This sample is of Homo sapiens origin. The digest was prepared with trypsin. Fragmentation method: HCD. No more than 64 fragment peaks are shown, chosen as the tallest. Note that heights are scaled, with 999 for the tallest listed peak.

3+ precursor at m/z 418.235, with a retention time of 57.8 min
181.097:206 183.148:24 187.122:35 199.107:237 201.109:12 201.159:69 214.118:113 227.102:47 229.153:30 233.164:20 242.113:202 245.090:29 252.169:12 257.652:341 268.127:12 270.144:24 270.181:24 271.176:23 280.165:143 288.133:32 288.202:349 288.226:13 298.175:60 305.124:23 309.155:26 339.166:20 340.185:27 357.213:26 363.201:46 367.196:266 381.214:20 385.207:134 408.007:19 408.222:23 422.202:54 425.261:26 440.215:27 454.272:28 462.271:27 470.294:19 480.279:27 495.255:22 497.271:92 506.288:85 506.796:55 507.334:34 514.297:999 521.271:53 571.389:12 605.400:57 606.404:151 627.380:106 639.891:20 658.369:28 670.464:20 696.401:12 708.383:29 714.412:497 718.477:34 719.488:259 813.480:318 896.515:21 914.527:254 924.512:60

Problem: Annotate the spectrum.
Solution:
288.202,y2
514.297,y4
257.652,y4^2
627.380,y5
714.412,y6
813.480,y7
914.527,y8
242.113,b3
339.166,b4
440.215,b5
271.176,y2-17
497.271,y4-17
696.401,y6-18
896.515,y8-18
422.202,b5-18
521.271,b6-18
214.118,a3
181.097,internal PT-18
199.107,internal PT
227.102,internal PE
270.144,internal APT
280.165,internal PTV-18
298.175,internal PTV
340.185,internal LPE
385.207,internal PTVS

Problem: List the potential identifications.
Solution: [Acetyl]-AGAPTVSLPELR (confidence 99%)